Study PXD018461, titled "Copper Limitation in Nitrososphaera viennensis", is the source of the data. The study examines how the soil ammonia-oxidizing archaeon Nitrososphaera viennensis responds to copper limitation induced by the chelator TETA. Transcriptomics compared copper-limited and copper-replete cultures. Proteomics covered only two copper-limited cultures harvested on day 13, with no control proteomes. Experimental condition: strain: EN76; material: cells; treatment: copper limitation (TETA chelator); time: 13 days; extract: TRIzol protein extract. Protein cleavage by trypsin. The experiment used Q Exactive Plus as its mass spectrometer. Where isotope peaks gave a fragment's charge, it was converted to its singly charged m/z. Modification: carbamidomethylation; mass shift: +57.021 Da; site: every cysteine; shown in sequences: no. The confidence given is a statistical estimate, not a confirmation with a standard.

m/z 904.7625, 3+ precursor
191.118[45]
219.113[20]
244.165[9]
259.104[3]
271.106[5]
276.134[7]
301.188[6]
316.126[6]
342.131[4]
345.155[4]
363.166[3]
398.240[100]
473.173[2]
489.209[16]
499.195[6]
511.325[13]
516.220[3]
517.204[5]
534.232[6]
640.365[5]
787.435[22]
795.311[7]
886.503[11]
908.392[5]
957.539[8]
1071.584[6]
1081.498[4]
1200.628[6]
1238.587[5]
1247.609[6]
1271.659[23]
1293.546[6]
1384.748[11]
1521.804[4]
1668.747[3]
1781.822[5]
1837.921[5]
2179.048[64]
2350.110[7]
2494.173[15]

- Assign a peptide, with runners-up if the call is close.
  AFGSGNPDEMANHLAENAVFEIPGPK
Confidence in the match: 0.99

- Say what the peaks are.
  398.240 y4, 2179.048 y20, 191.118 a2, 1271.659 y12, 787.435 y7, 219.113 b2, 2494.173 y24, 511.325 y5, 886.503 y8, 1384.748 y13, 244.165 y2, 957.539 y9, 2350.110 y22, 276.134 b3, 1071.584 y10, 534.232 b6, 1200.628 y11, 301.188 y3, 316.126 internal GSGN, 517.204 b6-NH3, 640.365 y6, 1238.587 y24-H2O++, 1837.921 y17, 342.131 internal PDE, 345.155 b4-H2O, 1521.804 y14, 363.166 b4, 259.104 internal SGN, 516.220 b6-H2O, 473.173 internal PDEM

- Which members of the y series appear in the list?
  y2, y3, y4, y5, y6, y7, y8, y9, y10, y11, y12, y13, y14, y17, y20, y22 and y24.

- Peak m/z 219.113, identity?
  The peak at m/z 219.113 is b2: the first 2 residues (AF), charge 1+.

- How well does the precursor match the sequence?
  Calculation gives m/z 904.7623, hence an error of +0.3 ppm.